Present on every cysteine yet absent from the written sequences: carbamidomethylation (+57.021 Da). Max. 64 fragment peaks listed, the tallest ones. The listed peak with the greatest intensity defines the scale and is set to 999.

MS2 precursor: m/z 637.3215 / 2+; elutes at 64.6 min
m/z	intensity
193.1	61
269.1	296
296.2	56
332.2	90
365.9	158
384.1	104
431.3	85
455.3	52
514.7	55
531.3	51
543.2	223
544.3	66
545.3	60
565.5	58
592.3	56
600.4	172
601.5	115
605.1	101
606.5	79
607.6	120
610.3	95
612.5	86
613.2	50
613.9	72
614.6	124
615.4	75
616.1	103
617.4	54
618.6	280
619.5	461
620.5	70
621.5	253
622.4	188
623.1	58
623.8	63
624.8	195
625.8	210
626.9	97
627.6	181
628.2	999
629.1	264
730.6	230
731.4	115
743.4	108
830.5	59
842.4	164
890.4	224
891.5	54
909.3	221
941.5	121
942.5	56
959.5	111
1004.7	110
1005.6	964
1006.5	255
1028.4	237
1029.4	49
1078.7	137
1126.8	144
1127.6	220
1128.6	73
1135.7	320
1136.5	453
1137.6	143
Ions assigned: 743.4 y6, 890.4 y7 +F, 1005.6 y8 +D, 1136.5 y9 +M, 269.1 b2 +HM, 384.1 b3 +D, 531.3 b4 +F, 909.3 b7 +SYQ, 455.3 b7 2+, 628.2 precursor-H2O 2+, 1006.5 y8 isotope, 1137.6 y9 isotope
Shortlist:
#1 HMDFSYQLVK(+6) - 0.99
PTMs: a heavy SILAC label on K10; Calculated monoisotopic mass: 1272.6268 Da; Intensity explained: 36%; Backbone bonds with an ion: 5 of 9; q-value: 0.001; Organism: Saccharomyces cerevisiae; Precursor neutral mass: 1272.628 Da; Order not shown by the fragments: S5-Q7, L8-K10

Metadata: This one is from Saccharomyces cerevisiae. Sample details: material: daughter cells; treatment: alpha-factor synchronization; time: one cell cycle after G1 release; fraction: fraction 13. Protease used: trypsin. Run on LTQ Orbitrap. The fragment scans are low resolution (about ±0.5 m/z).